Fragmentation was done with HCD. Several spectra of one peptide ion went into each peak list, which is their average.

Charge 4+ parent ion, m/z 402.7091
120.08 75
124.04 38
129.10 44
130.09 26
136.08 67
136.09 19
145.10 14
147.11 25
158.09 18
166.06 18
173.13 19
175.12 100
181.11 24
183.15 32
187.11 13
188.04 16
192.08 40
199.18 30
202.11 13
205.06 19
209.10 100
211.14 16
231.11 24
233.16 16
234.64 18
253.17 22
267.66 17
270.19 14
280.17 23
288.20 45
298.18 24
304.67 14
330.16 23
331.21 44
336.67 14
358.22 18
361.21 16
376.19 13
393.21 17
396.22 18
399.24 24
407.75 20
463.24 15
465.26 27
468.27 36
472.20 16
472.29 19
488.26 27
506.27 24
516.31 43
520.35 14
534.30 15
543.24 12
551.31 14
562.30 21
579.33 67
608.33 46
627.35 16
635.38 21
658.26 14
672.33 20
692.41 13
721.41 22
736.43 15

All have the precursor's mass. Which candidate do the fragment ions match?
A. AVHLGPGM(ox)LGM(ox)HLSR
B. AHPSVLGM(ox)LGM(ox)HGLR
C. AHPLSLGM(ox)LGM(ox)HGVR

AHPLSLGM(ox)LGM(ox)HGVR, choice C. Ion matches (b and y): 2 for A, 4 for B and 9 for C.

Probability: 0.99
Assigned peaks: 158.09 y1-NH3; 175.12 y1; 181.11 a2; 209.10 b2; 234.64 y4²⁺; 280.17 internal PLS-H2O; 298.18 internal PLS; 304.67 y6-CH4SO²⁺; 331.21 y3; 336.67 y6²⁺; 361.21 y7-CH4SO²⁺; 393.21 y7²⁺; 468.27 y4; 488.26 b5-H2O; 506.27 b5; 551.31 y5-CH4SO; 608.33 y6-CH4SO; 672.33 y6; 721.41 y7-CH4SO